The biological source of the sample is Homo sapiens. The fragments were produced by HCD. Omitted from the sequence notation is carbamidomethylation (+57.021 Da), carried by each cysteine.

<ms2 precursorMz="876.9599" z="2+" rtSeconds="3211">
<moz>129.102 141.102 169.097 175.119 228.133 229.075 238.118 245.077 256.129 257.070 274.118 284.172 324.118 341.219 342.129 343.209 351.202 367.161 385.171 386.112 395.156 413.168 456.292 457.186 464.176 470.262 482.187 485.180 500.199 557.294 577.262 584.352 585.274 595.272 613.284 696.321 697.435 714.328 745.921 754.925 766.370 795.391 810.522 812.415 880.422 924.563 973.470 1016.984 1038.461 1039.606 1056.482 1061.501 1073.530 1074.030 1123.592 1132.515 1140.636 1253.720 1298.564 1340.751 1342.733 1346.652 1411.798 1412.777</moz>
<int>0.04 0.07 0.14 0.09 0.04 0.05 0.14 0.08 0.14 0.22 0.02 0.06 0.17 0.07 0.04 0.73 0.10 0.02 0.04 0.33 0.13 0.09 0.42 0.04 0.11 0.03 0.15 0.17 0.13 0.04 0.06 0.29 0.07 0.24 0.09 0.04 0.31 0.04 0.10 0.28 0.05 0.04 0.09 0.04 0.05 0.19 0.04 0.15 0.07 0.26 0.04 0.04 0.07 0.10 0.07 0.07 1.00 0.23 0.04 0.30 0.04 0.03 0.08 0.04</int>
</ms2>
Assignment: Q(+0.98)DPASITDNLLQLPAR
Match confidence: 0.99
Calculated mass: 1751.9054 Da | Backbone bonds with an ion: 13 of 15 | Protein match: Splicing factor ESS-2 homolog (ESS2, Q96DF8) | Species: Homo sapiens
Fragment matches:
mz,ion
141.102,internal-PA-CO
169.097,internal-PA
175.119,y1
228.133,internal-NL
238.118,internal-PAS-H2O
245.077,b2
256.129,internal-PAS
324.118,b3-H2O
341.219,internal-NLL
342.129,b3
343.209,y3
385.171,a4
395.156,b4-H2O
413.168,b4
456.292,y4
470.262,internal-PASIT
482.187,b5-H2O
500.199,b5
584.352,y5
595.272,b6-H2O
613.284,b6
696.321,b7-H2O
697.435,y6
714.328,b7
745.921,y14-H2O++
754.925,y14++
810.522,y7
924.563,y8
1056.482,b10
1140.636,y10
1253.720,y11
1340.751,y12
1411.798,y13